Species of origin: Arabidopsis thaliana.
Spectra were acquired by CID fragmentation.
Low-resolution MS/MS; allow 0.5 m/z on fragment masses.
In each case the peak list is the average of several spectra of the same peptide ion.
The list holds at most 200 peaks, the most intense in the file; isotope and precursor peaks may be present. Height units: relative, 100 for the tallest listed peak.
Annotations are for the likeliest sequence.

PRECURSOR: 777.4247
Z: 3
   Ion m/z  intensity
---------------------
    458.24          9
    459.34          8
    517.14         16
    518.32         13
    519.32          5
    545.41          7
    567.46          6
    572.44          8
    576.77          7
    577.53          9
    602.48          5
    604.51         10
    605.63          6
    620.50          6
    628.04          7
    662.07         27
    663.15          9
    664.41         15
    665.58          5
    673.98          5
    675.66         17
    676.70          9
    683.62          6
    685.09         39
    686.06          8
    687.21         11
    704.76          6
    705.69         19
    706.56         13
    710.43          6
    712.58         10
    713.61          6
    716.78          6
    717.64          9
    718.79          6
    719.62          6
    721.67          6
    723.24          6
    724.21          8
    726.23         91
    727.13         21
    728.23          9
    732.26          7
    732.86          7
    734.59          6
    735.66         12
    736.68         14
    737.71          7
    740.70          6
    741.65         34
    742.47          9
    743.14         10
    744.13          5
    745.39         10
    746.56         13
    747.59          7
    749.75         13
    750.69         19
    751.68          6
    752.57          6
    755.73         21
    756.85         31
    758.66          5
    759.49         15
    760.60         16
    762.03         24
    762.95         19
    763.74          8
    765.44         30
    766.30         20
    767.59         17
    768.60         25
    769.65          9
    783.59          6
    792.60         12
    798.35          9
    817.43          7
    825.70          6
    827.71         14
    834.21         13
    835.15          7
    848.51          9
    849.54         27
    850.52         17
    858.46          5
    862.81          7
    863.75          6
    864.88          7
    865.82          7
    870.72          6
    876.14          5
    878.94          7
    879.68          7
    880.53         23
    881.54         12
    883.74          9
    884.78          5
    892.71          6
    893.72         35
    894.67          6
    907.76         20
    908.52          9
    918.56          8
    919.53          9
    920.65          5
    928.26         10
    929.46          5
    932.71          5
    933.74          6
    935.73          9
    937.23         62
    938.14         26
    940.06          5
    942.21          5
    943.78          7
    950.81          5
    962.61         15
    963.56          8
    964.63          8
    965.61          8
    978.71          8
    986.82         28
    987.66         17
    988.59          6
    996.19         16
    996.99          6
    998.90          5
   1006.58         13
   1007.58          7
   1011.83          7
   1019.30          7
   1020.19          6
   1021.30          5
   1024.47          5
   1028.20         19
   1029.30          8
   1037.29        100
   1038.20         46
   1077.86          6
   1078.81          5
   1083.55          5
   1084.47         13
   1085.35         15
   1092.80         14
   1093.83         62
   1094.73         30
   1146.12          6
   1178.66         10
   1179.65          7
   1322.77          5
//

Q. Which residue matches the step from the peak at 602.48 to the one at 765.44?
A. The separation is 162.96, consistent with tyrosine (Y) at residue mass 163.06.

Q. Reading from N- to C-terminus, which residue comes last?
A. Residue: arginine (R).

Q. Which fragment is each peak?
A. 664.41 (y6) | 792.60 (y7 +Q) | 849.54 (y8 +G) | 962.61 (y9 +I) | 1178.66 (y11 +SE) | 726.23 (y12(2+) +K[iTRAQ4plex]) | 893.72 (y15(2+) +GYD) | 937.23 (y16(2+) +S) | 986.82 (y17(2+) +V) | 1037.29 (y18(2+) +T) | 458.24 (b3 +[iTRAQ4plex]-ITV) | 545.41 (b4 +S) | 602.48 (b5 +G) | 765.44 (b6 +Y) | 880.53 (b7 +D) | 685.09 (b10(2+) +K[iTRAQ4plex]SE) | 741.65 (b11(2+) +I) | 834.21 (b13(2+) +GQ) | 907.76 (b14(2+) +F) | 665.58 (y6 13C) | 850.52 (y8 13C) | 881.54 (b7 13C) | 963.56 (y9 13C) | 1179.65 (y11 13C)

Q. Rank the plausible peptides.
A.
#1 [iTRAQ4plex]-ITVSGYDK[iTRAQ4plex]SEIGQFAATVR: 0.99

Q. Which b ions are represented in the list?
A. b3, b4, b5, b6, b7, b10, b11, b13 and b14.

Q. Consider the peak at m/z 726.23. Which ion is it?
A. The peak at m/z 726.23 is y12(2+): the last 12 residues (KSEIGQFAATVR), charge 2+.

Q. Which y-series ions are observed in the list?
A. y6, y7, y8, y9, y11, y12, y15, y16, y17 and y18.

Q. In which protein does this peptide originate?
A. Large ribosomal subunit protein uL6c (RPL6, O23049), residues 174 to 192.